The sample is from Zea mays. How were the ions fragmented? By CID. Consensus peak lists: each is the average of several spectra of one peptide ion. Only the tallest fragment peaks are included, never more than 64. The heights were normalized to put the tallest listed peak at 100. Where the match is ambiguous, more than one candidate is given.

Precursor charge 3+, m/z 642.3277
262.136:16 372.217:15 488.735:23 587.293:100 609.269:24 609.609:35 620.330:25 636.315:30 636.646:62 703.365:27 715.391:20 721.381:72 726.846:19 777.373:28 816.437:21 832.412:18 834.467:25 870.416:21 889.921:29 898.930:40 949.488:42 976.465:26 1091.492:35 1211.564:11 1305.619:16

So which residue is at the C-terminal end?
Residue: lysine (K).

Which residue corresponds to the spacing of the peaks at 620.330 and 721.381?
A difference of 101.051 is observed; it matches threonine (T), residue mass 101.048.

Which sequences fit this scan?
KGSVTFTIDC[Carbamidomethyl]TKPVEDK [99%]

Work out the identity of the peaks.
262.136: y2
587.293: y5
715.391: y6
816.437: y7
976.465: y8
488.735: y8++
1091.492: y9
1305.619: y11
726.846: y12++
777.373: y13++
870.416: y15++
898.930: y16++
372.217: b4
620.330: b6
721.381: b7
834.467: b8
949.488: b9
832.412: b15++
889.921: b16++
703.365: b7-H2O
636.315: prec-H2O+++
636.646: prec-NH3+++

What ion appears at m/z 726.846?
For m/z 726.846, the assignment is y12++: the last 12 residues (FTIDCTKPVEDK), charge 2+.